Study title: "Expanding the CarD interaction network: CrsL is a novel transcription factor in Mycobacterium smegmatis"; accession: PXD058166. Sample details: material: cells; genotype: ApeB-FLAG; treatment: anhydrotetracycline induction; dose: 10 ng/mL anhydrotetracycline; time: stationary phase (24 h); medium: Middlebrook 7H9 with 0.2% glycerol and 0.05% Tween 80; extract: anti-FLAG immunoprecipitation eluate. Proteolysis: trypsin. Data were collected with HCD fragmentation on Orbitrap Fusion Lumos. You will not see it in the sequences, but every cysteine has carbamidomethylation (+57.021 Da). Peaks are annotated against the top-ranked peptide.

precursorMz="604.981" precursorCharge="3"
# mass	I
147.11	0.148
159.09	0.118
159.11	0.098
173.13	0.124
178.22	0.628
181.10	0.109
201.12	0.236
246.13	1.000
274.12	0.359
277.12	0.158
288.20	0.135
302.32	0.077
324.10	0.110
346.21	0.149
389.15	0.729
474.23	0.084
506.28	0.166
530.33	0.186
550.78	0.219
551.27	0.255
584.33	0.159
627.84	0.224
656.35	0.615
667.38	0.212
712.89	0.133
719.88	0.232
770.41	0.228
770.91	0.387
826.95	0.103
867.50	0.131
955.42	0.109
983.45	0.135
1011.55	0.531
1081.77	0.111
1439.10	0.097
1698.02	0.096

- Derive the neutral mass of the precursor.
  1811.921 Da = 3 × (m/z − 1.00728).

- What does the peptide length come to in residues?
  18 residues long.

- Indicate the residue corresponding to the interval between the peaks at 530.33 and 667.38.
  The gap is 137.05, which matches histidine (H), residue mass 137.06.

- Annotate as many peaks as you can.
  147.11 y1; 173.13 int SI-CO; 201.12 int SI; 246.13 a2; 274.12 b2; 346.21 y3; 389.15 b3; 506.28 y10(2+); 530.33 y5; 584.33 y12(2+); 627.84 y13(2+); 656.35 y14(2+); 667.38 y6; 712.89 y15(2+); 770.41 y16(2+); 770.91 y16(2+) iso1; 826.95 y17(2+); 867.50 y8; 1011.55 y10

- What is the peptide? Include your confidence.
  #1 CLDIGSGVGSSIHALAQK (near certain)